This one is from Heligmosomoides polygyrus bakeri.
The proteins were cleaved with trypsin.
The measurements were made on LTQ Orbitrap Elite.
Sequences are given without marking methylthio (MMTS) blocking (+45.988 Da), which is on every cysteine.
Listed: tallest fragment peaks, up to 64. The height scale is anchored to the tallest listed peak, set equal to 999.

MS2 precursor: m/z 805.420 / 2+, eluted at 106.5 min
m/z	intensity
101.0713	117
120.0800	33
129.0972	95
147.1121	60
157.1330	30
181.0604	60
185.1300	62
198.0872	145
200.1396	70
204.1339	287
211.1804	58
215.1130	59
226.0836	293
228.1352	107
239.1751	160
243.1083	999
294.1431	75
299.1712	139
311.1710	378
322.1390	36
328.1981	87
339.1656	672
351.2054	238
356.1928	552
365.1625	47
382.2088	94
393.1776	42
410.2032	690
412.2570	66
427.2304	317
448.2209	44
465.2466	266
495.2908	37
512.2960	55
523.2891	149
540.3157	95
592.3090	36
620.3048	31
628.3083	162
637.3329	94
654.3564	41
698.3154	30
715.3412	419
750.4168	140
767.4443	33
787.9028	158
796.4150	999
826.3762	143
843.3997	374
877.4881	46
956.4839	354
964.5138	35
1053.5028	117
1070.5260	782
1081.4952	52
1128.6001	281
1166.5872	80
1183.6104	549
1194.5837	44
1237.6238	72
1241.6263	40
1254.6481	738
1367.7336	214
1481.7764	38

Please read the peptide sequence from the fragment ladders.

Neutral mass 1608.825 Da (precursor m/z 805.420, 2+).

Beginning at water plus a proton (19.018), read the y ions from the C-terminus:
y1 147.1121: +128.0943 = K
y2 204.1339: +57.0218 = G
y3 351.2054: +147.0715 = F
y4 465.2466: +114.0412 = N
y5 628.3083: +163.0617 = Y
y6 715.3412: +87.0329 = S
y7 843.3997: +128.0585 = Q
y8 956.4839: +113.0842 = L/I
y9 1070.5260: +114.0421 = N
y10 1183.6104: +113.0844 = L/I
y11 1254.6481: +71.0377 = A
y12 1367.7336: +113.0855 = L/I
y13 1481.7764: +114.0428 = N
From: last y ion; to: whole peptide (MH+); difference: 128.06 = Q

With a proton (1.007) as the starting point, the b ladder from the N-terminus reads:
b2 243.1083: +242.1010 = maybe N + Q; order not shown
b3 356.1928: +113.0845 = L/I
b4 427.2304: +71.0376 = A
b5 540.3157: +113.0853 = L/I
b6 654.3564: +114.0407 = N
b7 767.4443: +113.0879 = L/I

The spectrum is assigned to QNIALNLQSYNFGK, calculated mass 1608.826 Da. Note that the steps do not separate L from I.

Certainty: 99%
Annotated peaks: y1 at 147.1121, y2 at 204.1339, y3 at 351.2054, y4 at 465.2466, y5 at 628.3083, y6 at 715.3412, y7 at 843.3997, y8 at 956.4839, y9 at 1070.5260, y10 at 1183.6104, y10++ at 592.3090, y11 at 1254.6481, y12 at 1367.7336, y13 at 1481.7764, b2 at 243.1083, b3 at 356.1928, b4 at 427.2304, b5 at 540.3157, b6 at 654.3564, b7 at 767.4443, y4-NH3 at 448.2209, y6-NH3 at 698.3154, y7-NH3 at 826.3762, y9-NH3 at 1053.5028, y10-NH3 at 1166.5872, y11-NH3 at 1237.6238, b2-NH3 at 226.0836, b3-NH3 at 339.1656, b4-NH3 at 410.2032, b5-NH3 at 523.2891, b6-NH3 at 637.3329, b7-NH3 at 750.4168, b8-H2O at 877.4881, b9-H2O at 964.5138, b11-H2O at 1241.6263, a1 at 101.0713, a2 at 215.1130, a3 at 328.1981, precursor-H2O++ at 796.4150, internal-IA-CO at 157.1330, internal-IA at 185.1300, internal-NI-CO at 200.1396, internal-NI at 228.1352, internal-NIA at 299.1712, internal-NIAL at 412.2570, immonium F at 120.0800